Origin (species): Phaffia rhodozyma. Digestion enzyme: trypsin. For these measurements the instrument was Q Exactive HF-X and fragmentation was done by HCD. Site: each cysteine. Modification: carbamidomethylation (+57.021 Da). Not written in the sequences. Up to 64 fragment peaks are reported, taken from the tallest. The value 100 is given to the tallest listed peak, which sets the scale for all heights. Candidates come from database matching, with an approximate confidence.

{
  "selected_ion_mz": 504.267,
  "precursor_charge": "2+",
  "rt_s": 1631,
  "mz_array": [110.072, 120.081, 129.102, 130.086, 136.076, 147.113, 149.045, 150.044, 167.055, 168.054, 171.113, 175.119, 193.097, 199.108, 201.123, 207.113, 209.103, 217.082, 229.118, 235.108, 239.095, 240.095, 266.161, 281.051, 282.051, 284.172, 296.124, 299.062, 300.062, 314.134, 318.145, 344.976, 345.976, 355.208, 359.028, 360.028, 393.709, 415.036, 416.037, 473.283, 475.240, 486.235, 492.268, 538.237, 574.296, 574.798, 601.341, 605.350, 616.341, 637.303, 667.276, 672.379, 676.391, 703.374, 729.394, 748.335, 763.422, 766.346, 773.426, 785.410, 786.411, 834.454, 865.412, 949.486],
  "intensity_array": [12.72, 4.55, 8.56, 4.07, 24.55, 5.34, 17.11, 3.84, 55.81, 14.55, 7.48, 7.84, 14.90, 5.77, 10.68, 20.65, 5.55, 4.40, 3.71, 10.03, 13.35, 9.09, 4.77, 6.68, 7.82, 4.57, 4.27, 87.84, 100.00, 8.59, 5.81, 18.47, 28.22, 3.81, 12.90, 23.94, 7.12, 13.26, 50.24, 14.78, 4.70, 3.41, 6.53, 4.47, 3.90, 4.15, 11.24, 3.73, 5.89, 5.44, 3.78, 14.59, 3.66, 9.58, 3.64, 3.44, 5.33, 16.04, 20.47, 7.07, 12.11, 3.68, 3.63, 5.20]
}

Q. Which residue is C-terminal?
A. That is arginine (R).

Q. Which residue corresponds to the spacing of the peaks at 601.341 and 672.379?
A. The gap comes to 71.038. The residue that fits is alanine (A), residue mass 71.037.

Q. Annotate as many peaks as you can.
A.
136.076	immonium Y
175.119	y1+
207.113	a2+
235.108	b2+
318.145	b3-H2O+
473.283	y5+
601.341	y6+
672.379	y7+
773.426	y8+

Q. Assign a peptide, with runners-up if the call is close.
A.
- AYTAQGAGLR (confidence 99%)
Probable second peptide in the scan: VESGHGAAGVPTDASAIHAHK, 4+, precursor 503.75. Ions: y1+ 147.113, b2+ 229.118, y2+ 284.172, y3+ 355.208, y4+ 492.268, y5+ 605.350, y6+ 676.391, y7+ 763.422, b9+ 766.346, y8+ 834.454, b10+ 865.412, y9+ 949.486